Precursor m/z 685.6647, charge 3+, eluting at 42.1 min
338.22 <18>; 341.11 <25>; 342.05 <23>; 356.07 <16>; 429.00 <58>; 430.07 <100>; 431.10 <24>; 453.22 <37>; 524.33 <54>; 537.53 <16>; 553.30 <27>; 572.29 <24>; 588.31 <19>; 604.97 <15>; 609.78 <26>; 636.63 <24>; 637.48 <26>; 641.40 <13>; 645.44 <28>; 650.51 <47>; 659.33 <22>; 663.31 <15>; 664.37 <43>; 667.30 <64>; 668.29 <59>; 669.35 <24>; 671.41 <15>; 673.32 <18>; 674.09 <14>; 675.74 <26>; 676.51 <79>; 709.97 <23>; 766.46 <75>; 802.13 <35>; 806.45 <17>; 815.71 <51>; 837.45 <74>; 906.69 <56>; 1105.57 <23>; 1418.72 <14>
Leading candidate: WELTEFGNQIAELADYR
Confidence: 0.99
Other contenders: none close
Calculated mass: 2053.9745 Da; Bonds covered: 9 of 16; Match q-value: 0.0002; Observed mass: 2053.972 Da; Order taken from the database: W1-E5, G7-Q9, Y16-R17
Annotated peaks: 766.46 y6; 837.45 y7; 524.33 y4; 453.22 y3; 802.13 b14^2; 645.44 b11^2; 553.30 b9^2; 609.78 b10^2; 637.48 y5; 636.63 b11-H2O^2; 709.97 b12^2; 1105.57 b9; 659.33 b5; 338.22 y2; 806.45 b6; 1418.72 b12; 641.40 b5-H2O

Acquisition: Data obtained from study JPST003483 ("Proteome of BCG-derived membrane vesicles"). The specimen is from Mycobacterium tuberculosis variant bovis BCG. Conditions of this sample: strain: BCG; material: membrane vesicles; extract: SDS-PAGE in-gel tryptic digest. Proteins were proteolysed with trypsin. Mass spectrometer used: LTQ Orbitrap Velos Pro. Low-resolution MS/MS; allow 0.5 m/z on fragment masses.